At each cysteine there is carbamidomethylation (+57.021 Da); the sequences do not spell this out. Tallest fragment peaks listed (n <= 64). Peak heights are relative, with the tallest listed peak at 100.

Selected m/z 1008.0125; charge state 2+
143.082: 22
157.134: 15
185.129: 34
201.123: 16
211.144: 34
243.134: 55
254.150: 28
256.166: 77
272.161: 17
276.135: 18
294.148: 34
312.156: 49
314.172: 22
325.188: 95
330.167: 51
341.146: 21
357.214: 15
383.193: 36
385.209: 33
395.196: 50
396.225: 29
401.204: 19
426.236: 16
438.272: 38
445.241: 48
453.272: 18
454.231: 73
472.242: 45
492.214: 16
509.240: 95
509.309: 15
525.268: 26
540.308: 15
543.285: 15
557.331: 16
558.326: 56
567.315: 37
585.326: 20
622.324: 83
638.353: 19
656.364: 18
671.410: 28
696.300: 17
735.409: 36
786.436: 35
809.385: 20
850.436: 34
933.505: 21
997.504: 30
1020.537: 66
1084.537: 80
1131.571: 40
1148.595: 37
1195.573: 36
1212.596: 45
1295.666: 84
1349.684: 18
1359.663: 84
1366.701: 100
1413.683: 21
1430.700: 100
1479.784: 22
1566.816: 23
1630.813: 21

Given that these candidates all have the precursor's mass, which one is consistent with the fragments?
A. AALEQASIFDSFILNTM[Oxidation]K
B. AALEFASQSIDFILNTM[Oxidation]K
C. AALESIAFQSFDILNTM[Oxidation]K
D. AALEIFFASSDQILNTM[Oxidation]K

C
How many b and y ions match? 10 for A, 10 for B, 18 for C and 9 for D.

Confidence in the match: 0.99
Fragment annotation:
294.148 → y2+
395.196 → y3+
509.240 → y4+
622.324 → y5+
735.409 → y6+
850.436 → y7+
997.504 → y8+
1084.537 → y9+
1212.596 → y10+
1359.663 → y11+
1430.700 → y12+
1630.813 → y14+
143.082 → b2+
256.166 → b3+
385.209 → b4+
472.242 → b5+
585.326 → b6+
656.364 → b7+
276.135 → y2-H2O+
445.241 → y4-CH4SO+
492.214 → y4-NH3+
558.326 → y5-CH4SO+
671.410 → y6-CH4SO+
786.436 → y7-CH4SO+
933.505 → y8-CH4SO+
1020.537 → y9-CH4SO+
1148.595 → y10-CH4SO+
1195.573 → y10-NH3+
1295.666 → y11-CH4SO+
1366.701 → y12-CH4SO+
1413.683 → y12-NH3+
1479.784 → y13-CH4SO+
1566.816 → y14-CH4SO+
454.231 → b5-H2O+
567.315 → b6-H2O+
638.353 → b7-H2O+
357.214 → a4+
557.331 → a6+
157.134 → int AL-CO
185.129 → int AL
201.123 → int SI
243.134 → int LE
254.150 → int SIA-H2O
272.161 → int SIA
312.156 → int LES-H2O
314.172 → int ALE
330.167 → int LES
401.204 → int ALES